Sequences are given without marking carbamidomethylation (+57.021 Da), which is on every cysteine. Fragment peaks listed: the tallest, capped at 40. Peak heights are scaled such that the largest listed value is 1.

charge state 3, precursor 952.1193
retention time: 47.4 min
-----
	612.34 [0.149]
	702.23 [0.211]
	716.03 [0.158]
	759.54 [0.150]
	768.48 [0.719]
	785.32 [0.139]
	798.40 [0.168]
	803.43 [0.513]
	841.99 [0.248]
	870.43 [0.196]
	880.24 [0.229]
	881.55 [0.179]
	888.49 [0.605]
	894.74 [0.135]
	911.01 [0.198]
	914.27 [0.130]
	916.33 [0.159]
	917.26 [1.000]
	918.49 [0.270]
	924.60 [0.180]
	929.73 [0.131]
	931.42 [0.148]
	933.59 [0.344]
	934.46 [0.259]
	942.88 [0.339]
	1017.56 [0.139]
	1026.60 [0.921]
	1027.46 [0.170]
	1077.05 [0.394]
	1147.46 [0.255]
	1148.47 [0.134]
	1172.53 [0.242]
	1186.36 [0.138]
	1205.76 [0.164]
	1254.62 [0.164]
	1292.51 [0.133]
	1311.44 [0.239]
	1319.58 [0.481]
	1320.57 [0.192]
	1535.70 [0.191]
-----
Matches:
1. LKESLMTPGSGAFPYQSDFWQHLQS | 0.90
Modified residues: none
Elemental formula: C130H188N32O39S
Precursor error: -2.5 ppm
Intensity explained: 62%
Bonds covered: 11 of 24
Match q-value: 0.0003
Neutral mass: 2853.336 Da
Annotated peaks:
-----
	612.34 [0.149] "y5"
	702.23 [0.211] "b6"
	716.03 [0.158] "unassigned"
	759.54 [0.150] "y12-H2O++"
	768.48 [0.719] "y12++"
	785.32 [0.139] "b7-H2O"
	798.40 [0.168] "y6"
	803.43 [0.513] "b7"
	841.99 [0.248] "y13++"
	870.43 [0.196] "unassigned"
	880.24 [0.229] "unassigned"
	881.55 [0.179] "unassigned"
	888.49 [0.605] "unassigned"
	894.74 [0.135] "unassigned"
	911.01 [0.198] "unassigned"
	914.27 [0.130] "unassigned"
	916.33 [0.159] "unassigned"
	917.26 [1.000] "b24+++"
	918.49 [0.270] "unassigned"
	924.60 [0.180] "unassigned"
	929.73 [0.131] "unassigned"
	931.42 [0.148] "unassigned"
	933.59 [0.344] "unassigned"
	934.46 [0.259] "unassigned"
	942.88 [0.339] "unassigned"
	1017.56 [0.139] "y18-H2O++"
	1026.60 [0.921] "y18++"
	1027.46 [0.170] "unassigned"
	1077.05 [0.394] "y19++"
	1147.46 [0.255] "y9"
	1148.47 [0.134] "y9 M+1"
	1172.53 [0.242] "b12"
	1186.36 [0.138] "b21++"
	1205.76 [0.164] "unassigned"
	1254.62 [0.164] "b22++"
	1292.51 [0.133] "unassigned"
	1311.44 [0.239] "b23++"
	1319.58 [0.481] "b13"
	1320.57 [0.192] "b13 M+1"
	1535.70 [0.191] "y12"
-----

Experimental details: Recorded for this sample: run type: standard; material: synthetic tryptic peptide pool. Data were collected with CID fragmentation on Orbitrap Fusion ETD. The fragment scans are low resolution (about ±0.5 m/z). Source: synthetic peptides.